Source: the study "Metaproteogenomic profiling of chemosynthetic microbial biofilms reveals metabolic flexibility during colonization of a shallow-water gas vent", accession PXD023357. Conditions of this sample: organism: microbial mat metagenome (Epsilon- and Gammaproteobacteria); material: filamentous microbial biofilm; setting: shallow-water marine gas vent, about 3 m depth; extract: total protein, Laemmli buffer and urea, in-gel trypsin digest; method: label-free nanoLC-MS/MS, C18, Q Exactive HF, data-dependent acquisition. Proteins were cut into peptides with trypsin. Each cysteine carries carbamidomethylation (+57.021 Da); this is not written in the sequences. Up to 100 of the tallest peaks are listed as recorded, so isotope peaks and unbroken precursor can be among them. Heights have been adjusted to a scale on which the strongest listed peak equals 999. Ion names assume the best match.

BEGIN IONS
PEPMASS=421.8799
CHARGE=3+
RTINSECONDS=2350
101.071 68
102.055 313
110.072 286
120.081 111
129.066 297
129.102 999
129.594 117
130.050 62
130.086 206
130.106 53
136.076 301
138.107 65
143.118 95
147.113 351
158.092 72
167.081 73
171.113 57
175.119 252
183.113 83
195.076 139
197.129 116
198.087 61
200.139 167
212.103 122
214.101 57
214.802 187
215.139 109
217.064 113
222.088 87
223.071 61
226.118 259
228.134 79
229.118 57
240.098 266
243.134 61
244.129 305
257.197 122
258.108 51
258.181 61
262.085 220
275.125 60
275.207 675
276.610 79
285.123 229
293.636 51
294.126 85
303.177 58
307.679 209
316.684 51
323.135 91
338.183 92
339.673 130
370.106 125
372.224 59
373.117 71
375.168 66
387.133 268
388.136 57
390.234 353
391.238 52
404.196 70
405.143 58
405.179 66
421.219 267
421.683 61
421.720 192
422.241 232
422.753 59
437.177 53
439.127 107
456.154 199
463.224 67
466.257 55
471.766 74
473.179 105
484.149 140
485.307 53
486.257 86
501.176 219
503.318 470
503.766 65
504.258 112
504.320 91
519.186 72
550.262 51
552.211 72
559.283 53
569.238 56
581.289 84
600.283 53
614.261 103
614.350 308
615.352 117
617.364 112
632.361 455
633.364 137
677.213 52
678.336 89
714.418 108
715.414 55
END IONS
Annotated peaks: 101.071 -> imm. Q, 102.055 -> a(1), 129.102 -> y(1)-18, 129.594 -> y(2)-17^2+, 130.086 -> y(1)-17, 138.107 -> y(2)^2+, 147.113 -> y(1), 240.098 -> b(2)-18, 257.197 -> y(2)-18, 258.108 -> b(2), 258.181 -> y(2)-17, 275.207 -> y(2), 307.679 -> y(5)-18^2+, 316.684 -> y(5)^2+, 372.224 -> y(3)-18, 375.168 -> int M[+15.9949]NI, 387.133 -> b(3)-18, 388.136 -> b(3)-18 M+1, 390.234 -> y(3), 391.238 -> y(3) M+1, 405.143 -> b(3), 471.766 -> y(8)-64^2+, 485.307 -> y(4)-18, 486.257 -> int EIDK, 501.176 -> b(4)-18, 503.318 -> y(4), 503.766 -> y(8)^2+, 504.320 -> y(4) M+1, 519.186 -> b(4), 550.262 -> b(9)-18^2+, 559.283 -> y(9)-17^2+, 614.261 -> b(5)-18, 614.350 -> y(5)-18, 615.352 -> y(5)-18 M+1, 632.361 -> y(5), 633.364 -> y(5) M+1
Likeliest peptide: EQM[+15.9949]NIEIDKK (secure, 99%)
Mods: oxidation on M3
Intensity explained: 48%
Cleavages seen: 8 of 9
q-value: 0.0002
Precursor neutral mass: 1262.618 Da
Residues the ladder does not order: E1-Q2